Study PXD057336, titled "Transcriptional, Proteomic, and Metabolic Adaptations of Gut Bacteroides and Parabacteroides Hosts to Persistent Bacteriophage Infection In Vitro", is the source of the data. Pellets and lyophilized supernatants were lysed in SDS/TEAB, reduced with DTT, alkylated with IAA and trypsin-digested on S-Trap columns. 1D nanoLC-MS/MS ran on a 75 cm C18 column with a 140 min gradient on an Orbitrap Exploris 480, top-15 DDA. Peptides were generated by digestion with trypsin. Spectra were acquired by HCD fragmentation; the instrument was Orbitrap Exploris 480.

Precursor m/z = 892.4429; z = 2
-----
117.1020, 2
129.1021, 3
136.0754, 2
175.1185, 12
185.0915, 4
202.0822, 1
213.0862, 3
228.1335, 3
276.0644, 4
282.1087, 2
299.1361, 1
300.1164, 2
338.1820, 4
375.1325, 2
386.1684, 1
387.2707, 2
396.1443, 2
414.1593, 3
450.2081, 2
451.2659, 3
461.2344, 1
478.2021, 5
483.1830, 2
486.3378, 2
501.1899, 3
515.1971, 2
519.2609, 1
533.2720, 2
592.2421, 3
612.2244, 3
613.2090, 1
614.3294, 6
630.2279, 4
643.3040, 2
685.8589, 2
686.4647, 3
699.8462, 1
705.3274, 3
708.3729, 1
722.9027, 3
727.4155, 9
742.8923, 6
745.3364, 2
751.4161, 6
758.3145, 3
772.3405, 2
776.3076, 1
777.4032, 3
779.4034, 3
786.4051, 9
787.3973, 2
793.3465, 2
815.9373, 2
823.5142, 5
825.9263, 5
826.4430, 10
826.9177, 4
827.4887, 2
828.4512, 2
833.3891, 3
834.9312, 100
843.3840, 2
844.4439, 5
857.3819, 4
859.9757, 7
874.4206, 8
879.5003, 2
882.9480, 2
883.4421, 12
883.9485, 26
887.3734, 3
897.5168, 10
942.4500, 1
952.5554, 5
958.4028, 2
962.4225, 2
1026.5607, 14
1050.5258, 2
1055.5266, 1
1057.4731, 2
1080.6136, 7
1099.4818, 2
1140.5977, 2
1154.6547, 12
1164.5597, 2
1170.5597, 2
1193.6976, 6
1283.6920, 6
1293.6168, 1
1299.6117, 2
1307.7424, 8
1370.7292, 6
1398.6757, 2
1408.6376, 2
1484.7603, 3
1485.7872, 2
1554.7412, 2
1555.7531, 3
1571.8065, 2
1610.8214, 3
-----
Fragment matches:
175.1185  y1 +R
338.1820  y2 +Y
451.2659  y3 +I
614.3294  y4 +Y
727.4155  y5 +L
897.5168  y7 +AV
1026.5607  y8 +E
1154.6547  y9 +K
1283.6920  y10 +E
1370.7292  y11 +S
685.8589  y11++
1484.7603  y12 +N
742.8923  y12++
1571.8065  y13 +S
786.4051  y13++
834.9312  y14++ +P
213.0862  b2 +DP
300.1164  b3 +S
414.1593  b4 +N
501.1899  b5 +S
630.2279  b6 +E
887.3734  b8 +KE
958.4028  b9 +A
1057.4731  b10 +V
1170.5597  b11 +L
777.4032  y13-H2O++
825.9263  y14-H2O++
282.1087  b3-H2O
396.1443  b4-H2O
483.1830  b5-H2O
612.2244  b6-H2O
613.2090  b6-NH3
185.0915  a2
386.1684  a4
883.4421  p-H2O++
202.0822  internal-SN
299.1361  internal-PSN
643.3040  internal-PSNSEK
136.0754  immonium Y
Ranked matches:
1) DPSNSEKEAVLYIYR | 0.99
Mods: none | Intensity explained: 57% | Backbone bonds with an ion: 14 of 14